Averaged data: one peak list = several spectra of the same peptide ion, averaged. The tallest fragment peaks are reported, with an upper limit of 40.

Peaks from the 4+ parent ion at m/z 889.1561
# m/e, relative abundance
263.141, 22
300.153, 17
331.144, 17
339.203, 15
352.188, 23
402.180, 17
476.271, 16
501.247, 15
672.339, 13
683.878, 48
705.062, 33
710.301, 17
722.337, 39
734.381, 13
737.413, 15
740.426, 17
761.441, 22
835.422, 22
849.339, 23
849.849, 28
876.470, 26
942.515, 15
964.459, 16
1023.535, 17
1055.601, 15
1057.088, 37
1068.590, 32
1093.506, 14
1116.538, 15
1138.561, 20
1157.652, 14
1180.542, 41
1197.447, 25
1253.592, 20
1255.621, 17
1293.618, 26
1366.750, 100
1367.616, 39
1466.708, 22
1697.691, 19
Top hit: MAQAVAEMSHYAEYDYLIVN[+0.9840]DDFDTALTDLK
How sure: 90%
Mods: deamidation on N20
Formula: C157H233N35O55S2
Intensity explained: 30%
Source protein: Guanylate kinase (gmk, P60546)
Taxon: Escherichia coli
Ion assignments: 476.271 y4, 761.441 y7, 876.470 y8, 1023.535 y9, 1138.561 y10, 1253.592 y11, 331.144 b3, 402.180 b4, 501.247 b5, 710.301 b13^2+, 1697.691 b15, 849.339 b15^2+, 1093.506 b19^2+, 300.153 internal VAE, 849.849 b15^2+ 13C

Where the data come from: Sampled organism(s): Escherichia coli. Fragmented by HCD.